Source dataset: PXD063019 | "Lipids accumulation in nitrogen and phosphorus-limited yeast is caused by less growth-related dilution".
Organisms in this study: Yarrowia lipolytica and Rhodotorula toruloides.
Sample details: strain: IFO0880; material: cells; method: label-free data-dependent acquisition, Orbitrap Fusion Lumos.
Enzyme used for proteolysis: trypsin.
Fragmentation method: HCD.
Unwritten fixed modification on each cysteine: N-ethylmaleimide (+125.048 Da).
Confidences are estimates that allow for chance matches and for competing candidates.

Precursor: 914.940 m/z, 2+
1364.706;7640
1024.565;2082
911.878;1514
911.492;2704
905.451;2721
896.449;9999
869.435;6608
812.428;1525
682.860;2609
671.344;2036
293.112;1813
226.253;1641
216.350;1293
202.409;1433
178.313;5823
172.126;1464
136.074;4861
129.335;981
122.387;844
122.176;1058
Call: DGYEPDAGIVNFYQLK
Probability: 90%
Bond coverage: 4 of 15
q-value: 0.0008
Peak annotations: 1364.706 is y12, 136.074 is immonium Y, 911.492 is y7, 682.860 is y12 2+, 1024.565 is y8, 812.428 is y6